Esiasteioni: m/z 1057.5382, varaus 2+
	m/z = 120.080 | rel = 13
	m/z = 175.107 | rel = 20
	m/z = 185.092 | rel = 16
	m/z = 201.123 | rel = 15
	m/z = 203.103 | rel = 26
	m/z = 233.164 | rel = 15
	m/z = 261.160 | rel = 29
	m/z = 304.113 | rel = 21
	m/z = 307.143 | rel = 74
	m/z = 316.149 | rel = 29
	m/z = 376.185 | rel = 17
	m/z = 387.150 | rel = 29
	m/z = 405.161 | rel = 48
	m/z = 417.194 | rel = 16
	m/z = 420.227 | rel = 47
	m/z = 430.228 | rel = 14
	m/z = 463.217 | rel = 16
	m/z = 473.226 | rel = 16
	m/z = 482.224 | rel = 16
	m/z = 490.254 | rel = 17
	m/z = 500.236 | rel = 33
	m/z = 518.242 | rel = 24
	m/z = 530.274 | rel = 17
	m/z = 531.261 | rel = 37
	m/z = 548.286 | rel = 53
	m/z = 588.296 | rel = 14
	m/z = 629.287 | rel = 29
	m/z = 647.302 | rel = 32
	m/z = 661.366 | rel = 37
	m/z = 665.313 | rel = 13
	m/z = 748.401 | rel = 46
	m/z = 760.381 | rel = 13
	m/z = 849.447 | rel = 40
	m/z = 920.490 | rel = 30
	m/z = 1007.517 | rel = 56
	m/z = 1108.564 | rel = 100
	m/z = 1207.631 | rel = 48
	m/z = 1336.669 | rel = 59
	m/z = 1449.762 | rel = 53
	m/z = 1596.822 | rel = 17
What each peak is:
* 1108.564 = y10
* 307.143 = y2
* 1336.669 = y12
* 1007.517 = y9
* 548.286 = y4
* 1449.762 = y13
* 405.161 = b4
* 1207.631 = y11
* 420.227 = y3
* 748.401 = y6
* 849.447 = y7
* 661.366 = y5
* 531.261 = y4-NH3
* 500.236 = b5-H2O
* 647.302 = b6-H2O
* 920.490 = y8
* 261.160 = LF internal
* 387.150 = b4-H2O
* 316.149 = SDL internal
* 203.103 = b2
* 518.242 = b5
* 304.113 = TSD internal
* 175.107 = a2
* 530.274 = y4-H2O
* 376.185 = DLF internal
* 1596.822 = y14
* 417.194 = TSDL internal
* 463.217 = SDLF internal
* 185.092 = b2-H2O
* 233.164 = LF-CO internal
* 201.123 = VT internal
* 430.228 = TSLQ internal
* 760.381 = b7-H2O
* 120.080 = immonium F
* 665.313 = b6
Sequence: TTSDLFLEVTSATSLQIC[+57.0215]K
P(correct): 99%
PTMs: carbamidomethylation on C18; Error: +0.3 ppm; Bonds covered: 15 of 18; Order taken from the database: S3-D4, C18-K19

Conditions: Recorded for this sample: material: cells. Proteins were proteolysed with trypsin. Instrument for these spectra: Orbitrap Fusion Lumos.